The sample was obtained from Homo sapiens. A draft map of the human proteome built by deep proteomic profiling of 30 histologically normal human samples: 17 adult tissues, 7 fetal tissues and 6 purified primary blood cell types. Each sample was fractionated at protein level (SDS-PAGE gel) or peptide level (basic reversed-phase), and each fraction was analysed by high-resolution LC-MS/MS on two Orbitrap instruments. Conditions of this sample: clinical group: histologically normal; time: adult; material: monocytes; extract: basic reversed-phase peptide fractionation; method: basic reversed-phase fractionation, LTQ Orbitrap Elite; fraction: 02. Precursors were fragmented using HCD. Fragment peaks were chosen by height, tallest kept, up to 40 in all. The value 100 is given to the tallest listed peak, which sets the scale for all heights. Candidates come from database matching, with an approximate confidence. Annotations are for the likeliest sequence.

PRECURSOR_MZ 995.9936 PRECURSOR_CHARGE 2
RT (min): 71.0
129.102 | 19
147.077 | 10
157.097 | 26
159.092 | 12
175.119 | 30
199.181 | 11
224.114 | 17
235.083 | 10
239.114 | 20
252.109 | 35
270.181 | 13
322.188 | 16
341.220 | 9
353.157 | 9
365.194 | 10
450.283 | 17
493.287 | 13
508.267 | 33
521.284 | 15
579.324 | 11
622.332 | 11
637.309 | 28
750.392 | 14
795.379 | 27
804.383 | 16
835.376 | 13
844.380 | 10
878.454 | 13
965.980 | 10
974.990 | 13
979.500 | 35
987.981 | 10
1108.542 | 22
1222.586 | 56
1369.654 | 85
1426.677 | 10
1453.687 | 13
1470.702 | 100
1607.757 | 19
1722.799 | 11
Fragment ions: 175.12 -> y1 +R; 322.19 -> y2 +F; 508.27 -> y3 +W; 637.31 -> y4 +E; 750.39 -> y5 +I; 878.45 -> y6 +Q; 979.50 -> y7 +T; 1108.54 -> y8 +E; 1222.59 -> y9 +N; 1369.65 -> y10 +F; 1470.70 -> y11 +T; 1607.76 -> y12 +H; 804.38 -> y12^2; 157.10 -> b1 +(+43.01)-L; 270.18 -> b2 +L; 521.28 -> b4 +NH; 622.33 -> b5 +T; 1453.69 -> y11-17; 795.38 -> y12-18^2; 129.10 -> a1; 493.29 -> a4; 224.11 -> int(NH-28); 239.11 -> int(HT); 252.11 -> int(NH); 353.16 -> int(NHT); 365.19 -> int(LNH); 159.09 -> immonium W
Suggested sequence: (+43.01)-LLNHTFNETQIEWFR
Estimated probability: 0.99
Competing matches: none close
Modifications: carbamylation on the N-terminus
Elemental formula: C91H131N25O26
Monoisotopic mass: 1989.9697 Da
Precursor mass error: +1.5 ppm
Bonds covered: 14 of 14
From protein: Aconitate hydratase, mitochondrial (ACO2, Q99798)
Neutral mass: 1989.973 Da